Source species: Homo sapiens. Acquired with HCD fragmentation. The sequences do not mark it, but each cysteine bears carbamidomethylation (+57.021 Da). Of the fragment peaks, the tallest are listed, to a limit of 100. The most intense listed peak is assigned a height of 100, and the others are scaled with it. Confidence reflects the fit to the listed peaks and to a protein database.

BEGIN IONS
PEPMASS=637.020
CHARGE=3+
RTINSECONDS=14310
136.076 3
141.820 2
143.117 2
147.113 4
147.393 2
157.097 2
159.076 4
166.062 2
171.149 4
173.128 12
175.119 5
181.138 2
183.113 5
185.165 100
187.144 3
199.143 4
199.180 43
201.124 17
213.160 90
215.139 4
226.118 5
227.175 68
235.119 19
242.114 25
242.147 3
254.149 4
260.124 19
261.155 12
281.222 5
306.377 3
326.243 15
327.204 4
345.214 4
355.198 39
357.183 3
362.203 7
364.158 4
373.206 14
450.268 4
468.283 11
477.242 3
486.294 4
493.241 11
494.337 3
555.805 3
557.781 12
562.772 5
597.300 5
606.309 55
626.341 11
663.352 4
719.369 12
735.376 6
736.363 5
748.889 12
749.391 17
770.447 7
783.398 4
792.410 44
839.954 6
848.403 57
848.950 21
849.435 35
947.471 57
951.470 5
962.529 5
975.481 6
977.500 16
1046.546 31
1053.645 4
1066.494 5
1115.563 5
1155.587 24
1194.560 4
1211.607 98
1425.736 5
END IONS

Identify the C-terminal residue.
K (lysine).

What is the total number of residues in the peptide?
Peptide length = 17 residues.

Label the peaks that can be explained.
147.11 [y1 +K] | 261.16 [y2 +N] | 362.20 [y3 +T] | 493.24 [y4 +M] | 735.38 [y6 +LE] | 977.50 [y8 +EI] | 557.78 [y9(2+) +H] | 1211.61 [y10 +P] | 606.31 [y10(2+)] | 1425.74 [y12 +TL] | 748.89 [y13(2+) +A] | 792.41 [y14(2+) +S] | 848.95 [y15(2+) +I] | 213.16 [b2 +VL] | 326.24 [b3 +I] | 597.30 [y10-18(2+)] | 783.40 [y14-18(2+)] | 185.17 [a2] | 159.08 [internal-SA] | 173.13 [internal-IS-28] | 183.11 [internal-IS-18] | 187.14 [internal-TL-28] | 199.18 [internal-LI-28] | 201.12 [internal-IS] | 215.14 [internal-TL] | 227.18 [internal-LI] | 235.12 [internal-PH] | 242.11 [internal-SAT-18] | 260.12 [internal-SAT] | 364.16 [internal-PHE] | 373.21 [internal-ISAT] | 477.24 [internal-LPHE] | 719.37 [internal-PHEILE] | 749.39 [y13(2+)+i]

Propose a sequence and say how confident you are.
VLISATLPHEILEMTNK (firm, 99%)

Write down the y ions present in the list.
y1, y2, y3, y4, y6, y8, y9, y10, y12, y13, y14 and y15.

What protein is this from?
Eukaryotic initiation factor 4A-III (EIF4A3, P38919), residues 215 to 231.

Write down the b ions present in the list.
b2 and b3.